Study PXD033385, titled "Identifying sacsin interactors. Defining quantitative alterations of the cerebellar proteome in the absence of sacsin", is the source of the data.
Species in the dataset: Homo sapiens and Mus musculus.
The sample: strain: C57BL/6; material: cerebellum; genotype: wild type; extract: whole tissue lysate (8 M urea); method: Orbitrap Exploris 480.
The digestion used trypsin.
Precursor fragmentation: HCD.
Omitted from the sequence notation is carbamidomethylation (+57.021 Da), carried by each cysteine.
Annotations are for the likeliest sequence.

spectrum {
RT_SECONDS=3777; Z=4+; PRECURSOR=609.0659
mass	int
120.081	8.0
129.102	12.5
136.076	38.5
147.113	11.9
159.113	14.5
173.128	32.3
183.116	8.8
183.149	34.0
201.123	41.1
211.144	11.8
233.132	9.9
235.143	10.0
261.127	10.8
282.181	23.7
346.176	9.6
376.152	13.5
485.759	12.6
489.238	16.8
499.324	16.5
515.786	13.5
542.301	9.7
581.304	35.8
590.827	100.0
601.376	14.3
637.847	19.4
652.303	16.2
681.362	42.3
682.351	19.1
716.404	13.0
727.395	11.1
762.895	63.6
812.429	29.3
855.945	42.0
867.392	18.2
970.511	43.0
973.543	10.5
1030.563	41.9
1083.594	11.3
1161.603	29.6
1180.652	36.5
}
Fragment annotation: 129.10 is y1-H2O, 136.08 is Y immonium, 147.11 is y1, 183.15 is PI-CO internal, 201.12 is y2-NH3, 211.14 is PI internal, 233.13 is a2, 261.13 is b2, 282.18 is PAL internal, 376.15 is b3, 485.76 is y9++, 489.24 is b4, 499.32 is y5, 542.30 is y10++, 590.83 is y11++, 652.30 is b5, 727.40 is y14++, 867.39 is b7, 970.51 is y9, 1083.59 is y10, 1180.65 is y11
Top hit: M[Oxidation]LDLYSQISSVPIGYNHPALAK (99%)
Modifications: oxidation on M1; Elemental formula: C110H173N27O33S; Theoretical neutral mass: 2432.2410 Da; Mass error: -2.7 ppm; Intensity explained: 52%; From protein: 4-aminobutyrate aminotransferase, mitochondrial (Abat, P61922); Location: 93-114; Residues the ladder does not order: M1-L2, S6-Q7, S9-V11, G14-H17, P18-A21
Likely co-fragmented peptide: ISVYSIMGGSIDGLRQK [z=3] - 601.38 is y5, 716.40 is y6, 973.54 is y9, 1030.56 is y10, 1161.60 is y11